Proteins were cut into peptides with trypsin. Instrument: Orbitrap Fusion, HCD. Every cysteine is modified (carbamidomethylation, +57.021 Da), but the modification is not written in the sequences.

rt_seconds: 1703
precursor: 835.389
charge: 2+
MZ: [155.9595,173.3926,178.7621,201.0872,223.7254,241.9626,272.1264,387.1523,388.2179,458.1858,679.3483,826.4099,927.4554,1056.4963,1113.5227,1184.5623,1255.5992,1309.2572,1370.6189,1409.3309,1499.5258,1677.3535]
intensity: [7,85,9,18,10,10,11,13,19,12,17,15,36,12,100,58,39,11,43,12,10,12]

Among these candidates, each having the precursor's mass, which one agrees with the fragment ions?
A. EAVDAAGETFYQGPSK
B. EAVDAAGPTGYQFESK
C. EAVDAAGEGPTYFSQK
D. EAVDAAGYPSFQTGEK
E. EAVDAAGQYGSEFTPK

A

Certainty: 99%
Fragment matches: 1113.5227 is y10, 1184.5623 is y11, 1370.6189 is y13, 1255.5992 is y12, 927.4554 is y8, 388.2179 is y4, 201.0872 is b2, 679.3483 is y6, 826.4099 is y7, 1056.4963 is y9